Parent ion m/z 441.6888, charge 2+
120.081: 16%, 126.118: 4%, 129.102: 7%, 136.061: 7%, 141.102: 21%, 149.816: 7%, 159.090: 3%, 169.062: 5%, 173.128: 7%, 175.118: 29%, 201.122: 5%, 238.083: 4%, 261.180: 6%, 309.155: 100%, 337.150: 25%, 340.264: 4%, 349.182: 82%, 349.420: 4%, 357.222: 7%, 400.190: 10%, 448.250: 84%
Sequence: [Gln->pyro-Glu]-QGS[Phospho]VVSSR
Assignment confidence: 99%
PTMs: cyclisation to pyroglutamate on the N-terminus and phosphorylation on S3
Calculated monoisotopic mass: 881.3644 Da
Precursor mass error: -1.5 ppm
Intensity explained: 52%
Cleavages seen: 4 of 7
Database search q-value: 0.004
Observed mass: 881.363 Da
Peak annotations:
- y1, 175.12
- y3, 349.18
- y4, 448.25
- b2, 169.06
- b3-H3PO4, 238.08
- b4-H3PO4, 337.15

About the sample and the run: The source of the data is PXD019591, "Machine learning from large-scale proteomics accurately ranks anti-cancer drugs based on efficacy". Species: Homo sapiens. The sample: material: cancer cell line. Enzyme used for proteolysis: trypsin. The peptides were measured on Q Exactive Plus.